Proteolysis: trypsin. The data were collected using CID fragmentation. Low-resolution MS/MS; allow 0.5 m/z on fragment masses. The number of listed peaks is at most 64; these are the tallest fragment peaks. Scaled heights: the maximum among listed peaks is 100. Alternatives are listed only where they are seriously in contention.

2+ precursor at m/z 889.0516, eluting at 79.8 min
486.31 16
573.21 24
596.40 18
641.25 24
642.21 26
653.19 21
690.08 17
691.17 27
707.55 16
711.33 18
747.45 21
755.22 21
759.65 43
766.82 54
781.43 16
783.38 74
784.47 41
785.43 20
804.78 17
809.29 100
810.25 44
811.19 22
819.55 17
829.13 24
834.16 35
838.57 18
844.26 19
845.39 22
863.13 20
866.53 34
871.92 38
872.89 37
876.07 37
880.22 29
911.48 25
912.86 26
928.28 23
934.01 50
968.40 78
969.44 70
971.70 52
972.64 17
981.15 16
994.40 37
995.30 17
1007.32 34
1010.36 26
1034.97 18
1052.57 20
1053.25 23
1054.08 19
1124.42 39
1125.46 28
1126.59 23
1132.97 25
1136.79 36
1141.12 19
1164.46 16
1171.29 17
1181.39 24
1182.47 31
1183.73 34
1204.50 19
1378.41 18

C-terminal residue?
K, that is, lysine.

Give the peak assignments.
486.31 → y4
573.21 → y5
783.38 → y7
911.48 → y8
968.40 → y9
1124.42 → y11
747.45 → y16²⁺
653.19 → b8
809.29 → b10
994.40 → b12
1204.50 → b14
784.47 → y7 M+1
810.25 → b10 M+1
995.30 → b12 M+1
1125.46 → y11 M+1

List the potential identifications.
VAILGAAGGVGQPLSLLIK
How sure: 99%